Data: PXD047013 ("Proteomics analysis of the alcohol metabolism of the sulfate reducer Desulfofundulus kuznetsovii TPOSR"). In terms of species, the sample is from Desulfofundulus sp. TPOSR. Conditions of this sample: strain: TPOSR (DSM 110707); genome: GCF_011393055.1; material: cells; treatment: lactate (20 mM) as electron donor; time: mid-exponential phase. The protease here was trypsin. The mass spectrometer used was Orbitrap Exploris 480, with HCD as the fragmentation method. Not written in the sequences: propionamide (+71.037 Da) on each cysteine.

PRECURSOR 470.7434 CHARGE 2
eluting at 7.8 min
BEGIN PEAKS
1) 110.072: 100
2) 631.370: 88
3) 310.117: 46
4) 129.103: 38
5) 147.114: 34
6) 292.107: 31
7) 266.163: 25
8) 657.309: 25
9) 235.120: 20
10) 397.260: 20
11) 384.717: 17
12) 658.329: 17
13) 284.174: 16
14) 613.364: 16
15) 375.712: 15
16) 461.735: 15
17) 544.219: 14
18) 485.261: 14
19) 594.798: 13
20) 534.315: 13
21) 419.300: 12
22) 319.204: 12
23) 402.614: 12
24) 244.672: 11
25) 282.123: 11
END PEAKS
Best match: GDHPHIHK
Certainty: secure
Other contenders: none
Mods: none
Calculated mass: 939.4675 Da
Precursor error: +5.0 ppm
Explained intensity: 83%
Source protein: Serine/threonine protein kinase (SAMN02745219_01084, A0A1M6E0S9)
Position in protein: 419-426
Observed mass: 939.472 Da
Residues whose order the peaks leave open: G1-D2
Marked peaks: 147.114: y1, 284.174: y2, 397.260: y3, 534.315: y4, 631.370: y5, 384.717: y6^2+, 310.117: b3, 544.219: b5, 657.309: b6, 129.103: y1-H2O, 266.163: y2-H2O, 292.107: b3-H2O, 282.123: a3, 461.735: precursor-H2O^2+, 235.120: internal HP, 485.261: internal HPHI, 110.072: Imm-H